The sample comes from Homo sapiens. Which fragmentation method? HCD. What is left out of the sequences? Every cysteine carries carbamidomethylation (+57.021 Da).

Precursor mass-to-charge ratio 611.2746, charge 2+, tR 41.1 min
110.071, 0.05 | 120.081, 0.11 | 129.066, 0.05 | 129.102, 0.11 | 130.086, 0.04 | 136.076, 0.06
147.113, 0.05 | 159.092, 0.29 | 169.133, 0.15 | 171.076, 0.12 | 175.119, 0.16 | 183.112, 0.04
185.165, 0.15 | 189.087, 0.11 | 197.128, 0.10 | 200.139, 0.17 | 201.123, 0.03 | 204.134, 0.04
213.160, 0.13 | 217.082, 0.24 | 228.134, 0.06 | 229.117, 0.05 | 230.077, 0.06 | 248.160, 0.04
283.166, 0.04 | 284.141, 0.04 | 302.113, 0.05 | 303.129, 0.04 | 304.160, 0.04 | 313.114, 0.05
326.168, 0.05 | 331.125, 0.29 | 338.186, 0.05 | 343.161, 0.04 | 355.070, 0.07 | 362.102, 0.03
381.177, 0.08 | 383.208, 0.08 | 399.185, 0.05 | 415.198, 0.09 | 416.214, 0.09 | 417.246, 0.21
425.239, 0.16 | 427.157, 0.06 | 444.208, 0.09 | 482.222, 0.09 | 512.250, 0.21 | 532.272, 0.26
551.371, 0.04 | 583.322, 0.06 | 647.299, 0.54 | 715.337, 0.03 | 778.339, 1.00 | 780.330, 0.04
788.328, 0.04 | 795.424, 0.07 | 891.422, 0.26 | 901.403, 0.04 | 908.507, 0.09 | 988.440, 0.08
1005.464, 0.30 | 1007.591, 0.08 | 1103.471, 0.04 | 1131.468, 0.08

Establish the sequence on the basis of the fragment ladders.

The 2+ precursor ion, m/z 611.2746, has neutral mass 1220.535 Da.

y ions in order from the C-terminus, measured from water plus a proton (19.018):
y1 175.119: +156.101 = R
y2 304.160: +129.041 = E
y3 417.246: +113.086 = L/I
y4 532.272: +115.026 = D
y5 647.299: +115.027 = D
y6 778.339: +131.040 = M
y7 891.422: +113.083 = L/I
y8 1005.464: +114.042 = N
From the final y ion to the whole peptide (MH+): 216.08 = possibly D + T, or E + S (order not shown)

b ladder from the N-terminus, baseline proton = 1.007:
b2 217.082: +216.075 = possibly D + T, or E + S (order not shown)
b3 331.125: +114.043 = N
b4 444.208: +113.083 = L/I

Putting the steps together: <gap 216.075>NLMDDLER. This is not a full sequence. Read L as L or I.

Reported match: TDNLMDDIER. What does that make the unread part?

Gap 216.075 -> TD (216.075)
Its calculated mass is 1220.534 Da, and the precursor gives 1220.535.

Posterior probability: 99%
Fragment ions:
| m/z | ion |
|---|---|
| 778.34 | y6 |
| 647.30 | y5 |
| 1005.46 | y8 |
| 331.13 | b3 |
| 532.27 | y4 |
| 891.42 | y7 |
| 217.08 | b2 |
| 417.25 | y3 |
| 200.14 | int NL-28 |
| 175.12 | y1 |
| 189.09 | a2 |
| 444.21 | b4 |
| 416.21 | a4 |
| 988.44 | y8-17 |
| 230.08 | int DN |
| 228.13 | int NL |
| 313.11 | b3-18 |
| 229.12 | int DI |
| 304.16 | y2 |
| 343.16 | int DNL |
| 1103.47 | y9-17 |
| 303.13 | a3 |
| 201.12 | int DI-28 |
| 362.10 | int MDD |